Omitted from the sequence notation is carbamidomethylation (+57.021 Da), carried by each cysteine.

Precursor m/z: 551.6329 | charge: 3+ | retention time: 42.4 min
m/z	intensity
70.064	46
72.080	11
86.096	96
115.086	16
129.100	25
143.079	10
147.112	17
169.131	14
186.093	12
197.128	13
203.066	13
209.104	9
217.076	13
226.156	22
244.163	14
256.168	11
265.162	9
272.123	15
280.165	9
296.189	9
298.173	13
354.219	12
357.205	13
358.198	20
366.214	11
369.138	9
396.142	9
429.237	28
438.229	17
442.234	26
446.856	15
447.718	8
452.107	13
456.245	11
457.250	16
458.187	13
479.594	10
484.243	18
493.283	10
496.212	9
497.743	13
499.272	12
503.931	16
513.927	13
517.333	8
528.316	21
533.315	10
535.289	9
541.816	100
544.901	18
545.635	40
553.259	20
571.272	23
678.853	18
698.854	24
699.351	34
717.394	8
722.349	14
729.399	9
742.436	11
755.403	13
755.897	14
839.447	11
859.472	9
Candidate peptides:
1. [Delta:H(2)C(2)]-LGTASDPKDTIVGQPK - 0.85
2. another sequence or form - 0.15
Modified residues: an acetaldehyde adduct on the N-terminus
Precursor error: -0.7 ppm
Taxon: Haloferax mediterranei
Neutral mass: 1651.877 Da
Annotated peaks: 70.064 -> immonium P; 72.080 -> immonium V; 86.096 -> immonium L/I; 147.112 -> y1; 169.131 -> a2; 197.128 -> b2; 203.066 -> internal SD; 244.163 -> y2; 280.165 -> b3-18; 298.173 -> b3; 429.237 -> y4; 438.229 -> b5-18; 447.718 -> b9-17(2+); 456.245 -> b5; 493.283 -> y9(2+); 497.743 -> b10-18(2+); 528.316 -> y5; 541.816 -> y10(2+); 545.635 -> prec-18(3+); 553.259 -> b6-18; 571.272 -> b6; 742.436 -> y7; 839.447 -> y8-18

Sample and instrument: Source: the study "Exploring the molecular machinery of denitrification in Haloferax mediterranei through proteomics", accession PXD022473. Origin (species): Haloferax mediterranei ATCC 33500. Recorded for this sample: strain: R-4 (ATCC 33500); material: membrane fraction (detergent micelles); genotype: wild type; treatment: anaerobic with 50 mM nitrate (denitrifying); time: 6 days anaerobic incubation; medium: 20% salt water with 0.5% yeast extract; extract: Triton X-100 solubilised membrane proteins; method: reversed-phase peptide LC, positive ESI QTOF, Auto MS/MS. Protease: trypsin. The spectra were recorded with CID fragmentation.